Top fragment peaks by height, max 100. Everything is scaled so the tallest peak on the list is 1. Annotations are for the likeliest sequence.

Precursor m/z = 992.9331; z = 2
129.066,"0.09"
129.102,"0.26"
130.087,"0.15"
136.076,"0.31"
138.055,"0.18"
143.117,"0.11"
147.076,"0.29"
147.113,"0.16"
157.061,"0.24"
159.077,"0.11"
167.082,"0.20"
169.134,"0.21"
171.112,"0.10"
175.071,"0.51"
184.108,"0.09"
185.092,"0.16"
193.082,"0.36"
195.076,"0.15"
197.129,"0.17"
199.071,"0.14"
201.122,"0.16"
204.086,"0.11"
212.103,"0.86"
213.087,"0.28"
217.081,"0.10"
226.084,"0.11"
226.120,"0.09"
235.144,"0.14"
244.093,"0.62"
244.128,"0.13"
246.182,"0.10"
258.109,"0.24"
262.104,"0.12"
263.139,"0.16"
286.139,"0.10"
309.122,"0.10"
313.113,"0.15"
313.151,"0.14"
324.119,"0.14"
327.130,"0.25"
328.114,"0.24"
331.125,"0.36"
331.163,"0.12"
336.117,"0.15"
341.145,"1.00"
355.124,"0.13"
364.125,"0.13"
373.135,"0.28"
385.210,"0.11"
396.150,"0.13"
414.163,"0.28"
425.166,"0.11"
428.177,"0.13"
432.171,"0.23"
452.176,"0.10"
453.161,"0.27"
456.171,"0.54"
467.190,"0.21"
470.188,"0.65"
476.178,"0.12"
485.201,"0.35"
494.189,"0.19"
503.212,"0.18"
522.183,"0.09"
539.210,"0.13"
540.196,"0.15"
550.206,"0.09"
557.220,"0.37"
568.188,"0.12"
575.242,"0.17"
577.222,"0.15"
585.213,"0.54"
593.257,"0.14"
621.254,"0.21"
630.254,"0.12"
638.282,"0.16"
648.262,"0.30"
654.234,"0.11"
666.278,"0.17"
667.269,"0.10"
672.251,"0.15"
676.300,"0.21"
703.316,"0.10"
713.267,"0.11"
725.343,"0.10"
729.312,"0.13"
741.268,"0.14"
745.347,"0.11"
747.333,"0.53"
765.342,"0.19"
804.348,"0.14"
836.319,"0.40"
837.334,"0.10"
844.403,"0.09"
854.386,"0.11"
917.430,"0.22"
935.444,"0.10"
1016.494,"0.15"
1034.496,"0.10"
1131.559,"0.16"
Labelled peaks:
136.076: imm Y
175.071: y2-H2O
193.082: y2
212.103: b3-H2O
262.104: y3-H2O
313.151: b4-H2O
327.130: DPN internal
331.125: GTGD internal
331.163: b4
336.117: GDY internal
341.145: PNE internal
355.124: NEE-H2O internal
373.135: NEE internal
385.210: GLVD internal
456.171: DPNE internal
470.188: PNEE internal
485.201: b6-H2O
503.212: b6
557.220: PNEES internal
638.282: a7
648.262: b7-H2O
666.278: b7
747.333: b8-H2O
765.342: b8
804.348: b9-H2O
836.319: y8
917.430: b10-H2O
935.444: b10
1016.494: b11-H2O
1034.496: b11
Call: ATGTGDYVGLVDPNEESSSS
Probability: 90%
Close rivals: none in contention
Elemental formula: C81H125N21O37
Monoisotopic mass: 1983.8545 Da
Error: -1.4 ppm
Explained intensity: 45%
Cleavages seen: 8 of 19
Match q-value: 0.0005
Cleavage: one end was not made by the enzyme

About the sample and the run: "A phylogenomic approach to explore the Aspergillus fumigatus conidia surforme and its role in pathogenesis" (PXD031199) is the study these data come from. Conditions of this sample: material: conidial surface peptides (trypsin shaving); medium: potato dextrose agar. Protease: trypsin. Instrument | Q Exactive HF.